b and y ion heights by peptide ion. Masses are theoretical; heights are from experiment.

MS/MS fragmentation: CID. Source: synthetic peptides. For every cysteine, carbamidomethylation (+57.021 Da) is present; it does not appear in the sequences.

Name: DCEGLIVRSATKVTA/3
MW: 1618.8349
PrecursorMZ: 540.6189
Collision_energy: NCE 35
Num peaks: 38
191.103 1 y2
260.160 1 y5^2+
276.065 18 b2
290.171 1 y3
295.679 1 y6^2+
339.195 1 y7^2+
405.107 8 b3
417.246 12 y8^2+
418.266 2 y4
462.129 3 b4
466.780 22 y9^2+
472.237 5 b8^2+
515.753 3 b9^2+
519.314 13 y5
523.322 50 y10^2+
551.271 3 b10^2+
575.213 6 b5
579.864 11 y11^2+
590.351 3 y6
601.795 2 b11^2+
608.375 64 y12^2+
665.843 2 b12^2+
672.896 100 y13^2+
677.383 6 y7
688.297 6 b6
715.377 6 b13^2+
752.911 1 y14^2+
765.901 8 b14^2+
787.365 2 b7
833.484 1 y8
932.552 1 y9
943.467 1 b8
1030.499 1 b9
1045.636 1 y10
1101.536 1 b10
1158.720 1 y11
1202.583 1 b11
1330.678 1 b12

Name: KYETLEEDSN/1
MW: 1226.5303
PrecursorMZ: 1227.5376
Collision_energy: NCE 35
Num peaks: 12
421.208 2 b3
522.256 3 b4
593.205 1 y5
635.340 19 b5
706.289 2 y6
764.383 25 b6
807.337 6 y7
893.425 36 b7
936.379 3 y8
1008.452 100 b8
1095.484 37 b9
1099.443 7 y9

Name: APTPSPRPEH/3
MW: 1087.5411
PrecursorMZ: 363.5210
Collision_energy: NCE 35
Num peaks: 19
156.077 2 y1
169.097 22 b2
270.145 6 b3
285.119 1 y2
318.167 1 y5^2+
354.195 1 b7^2+
367.198 1 b4
382.172 1 y3
402.722 1 b8^2+
410.209 56 y7^2+
454.230 1 b5
460.733 100 y8^2+
467.243 2 b9^2+
509.259 22 y9^2+
538.273 1 y4
635.326 1 y5
722.358 1 y6
819.411 3 y7
920.458 1 y8

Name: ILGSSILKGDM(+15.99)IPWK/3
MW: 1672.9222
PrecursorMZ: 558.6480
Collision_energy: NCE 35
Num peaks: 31
167.100 1 y2^2+
227.175 36 b2
284.197 2 b3
333.192 1 y2
371.229 2 b4
403.199 1 y6^2+
406.766 1 b8^2+
430.245 4 y3
431.710 2 y7^2+
458.261 2 b5
492.790 2 b10^2+
495.758 2 y8^2+
543.329 1 y4
552.299 3 y9^2+
571.345 1 b6
608.842 6 y10^2+
622.850 1 b12^2+
652.358 14 y11^2+
684.429 1 b7
690.364 3 y5
764.416 1 b14^2+
780.926 100 y14^2+
805.391 1 y6
812.524 1 b8
862.413 4 y7
869.545 1 b9
984.572 1 b10
990.508 1 y8
1103.592 1 y9
1131.608 1 b11
1216.676 1 y10

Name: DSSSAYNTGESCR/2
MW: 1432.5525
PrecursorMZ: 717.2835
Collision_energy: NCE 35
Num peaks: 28
203.066 1 b2
290.098 1 b3
335.150 8 y2
355.150 1 y6^2+
377.130 5 b4
412.172 13 y7^2+
422.182 46 y3
448.167 19 b5
493.703 3 y8^2+
529.222 2 y9^2+
551.224 15 y4
572.738 7 y10^2+
608.246 56 y5
611.231 31 b6
616.254 37 y11^2+
659.770 6 y12^2+
709.293 64 y6
725.274 3 b7
823.336 84 y7
826.321 22 b8
883.343 4 b9
986.400 100 y8
1012.385 20 b10
1057.437 24 y9
1099.417 5 b11
1144.469 12 y10
1231.501 2 y11
1259.448 3 b12

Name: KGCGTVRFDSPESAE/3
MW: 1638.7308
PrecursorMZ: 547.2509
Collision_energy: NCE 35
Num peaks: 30
186.124 1 b2
202.092 1 b4^2+
219.098 2 y2
252.615 1 b5^2+
302.150 1 b6^2+
306.130 2 y3
346.154 1 b3
380.200 1 b7^2+
403.176 1 b4
435.172 1 y4
453.734 1 b8^2+
504.223 1 b5
511.248 2 b9^2+
519.230 1 y9^2+
532.225 2 y5
554.764 2 b10^2+
603.290 1 b11^2+
603.292 1 b6
619.257 1 y6
619.288 1 y11^2+
667.812 18 b12^2+
711.328 24 b13^2+
734.284 1 y7
746.846 100 b14^2+
756.325 1 y14^2+
759.393 1 b7
881.352 1 y8
906.461 1 b8
1021.488 1 b9
1037.453 1 y9

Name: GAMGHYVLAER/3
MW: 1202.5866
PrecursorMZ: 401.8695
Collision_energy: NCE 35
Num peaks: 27
129.066 7 b2
175.119 1 y1
188.103 2 y3^2+
227.597 1 b5^2+
244.645 8 y4^2+
260.106 2 b3
294.179 1 y5^2+
304.162 4 y2
309.129 1 b6^2+
317.128 1 b4
358.663 13 b7^2+
375.199 17 y3
415.205 11 b8^2+
444.240 2 y7^2+
450.723 4 b9^2+
454.187 1 b5
472.751 44 y8^2+
488.283 19 y4
515.245 1 b10^2+
538.271 100 y9^2+
573.790 1 y10^2+
587.351 1 y5
617.250 1 b6
716.318 5 b7
750.414 1 y6
829.403 1 b8
944.495 1 y8

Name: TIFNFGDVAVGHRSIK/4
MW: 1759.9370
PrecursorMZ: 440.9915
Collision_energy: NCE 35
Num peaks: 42
147.113 1 y1
168.448 1 y4^3+
174.118 1 y3^2+
214.134 1 y5^3+
215.139 7 b2
233.142 1 y6^3+
252.169 1 y4^2+
260.197 1 y2
266.164 1 y7^3+
289.843 1 y8^3+
320.698 1 y5^2+
322.866 4 y9^3+
347.229 1 y3
349.209 2 y6^2+
361.209 2 y10^3+
362.207 1 b3
380.216 4 y11^3+
398.743 5 y7^2+
429.239 4 y12^3+
434.262 12 y8^2+
467.253 1 y13^3+
472.246 1 b13^3+
476.250 6 b4
483.796 7 y9^2+
501.256 1 b14^3+
503.330 1 y4
516.276 100 y14^3+
541.309 18 y10^2+
569.820 18 y11^2+
623.319 2 b5
640.389 1 y5
643.354 12 y12^2+
680.340 1 b6
697.410 1 y6
700.376 1 y13^2+
751.381 1 b14^2+
795.367 3 b7
796.479 2 y7
867.516 1 y8
894.436 1 b8
965.473 1 b9
966.584 1 y9

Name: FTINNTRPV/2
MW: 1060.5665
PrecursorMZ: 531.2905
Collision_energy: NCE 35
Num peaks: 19
215.139 70 y2
236.648 1 y4^2+
249.123 36 b2
293.669 1 y5^2+
362.207 4 b3
371.240 34 y3
407.233 66 y7^2+
424.225 2 b7^2+
457.756 10 y8^2+
472.288 60 y4
476.250 21 b4
586.331 42 y5
590.293 13 b5
691.341 6 b6
700.374 73 y6
813.458 62 y7
847.442 100 b7
914.505 5 y8
944.495 1 b8